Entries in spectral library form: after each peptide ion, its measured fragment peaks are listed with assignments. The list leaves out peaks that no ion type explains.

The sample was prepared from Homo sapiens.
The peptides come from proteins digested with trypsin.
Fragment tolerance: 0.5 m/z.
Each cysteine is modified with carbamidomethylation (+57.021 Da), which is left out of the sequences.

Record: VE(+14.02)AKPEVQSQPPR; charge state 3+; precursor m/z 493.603
175.22 2 = y1
215.03 10 = a2
243.10 11 = b2
270.28 2 = b5++
272.21 3 = y2
369.17 34 = y3
370.08 6 = y3 13C
384.37 3 = b7++
448.27 10 = b8++
479.25 8 = y4-H2O
555.68 7 = b10++
583.41 10 = y10++
584.46 19 = y5
609.92 21 = y11-H2O++
618.80 100 = y11++
681.47 11 = y12-H2O++
690.34 11 = y12++
767.25 13 = b7
895.54 2 = b8
1037.52 5 = y9
Est. probability: 90%

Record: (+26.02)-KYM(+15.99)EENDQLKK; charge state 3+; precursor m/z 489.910
155.22 12 = b1
257.26 14 = y2-H2O
258.84 11 = y4++
373.23 100 = y6++
438.01 25 = y7++
467.73 26 = b7-H2O++
631.43 14 = y5
657.59 22 = y10++
661.61 21 = b10++
723.51 25 = b5
728.42 12 = y6-NH3
745.61 22 = y6
874.55 3 = y7
935.37 21 = b7-NH3
Est. probability: 90%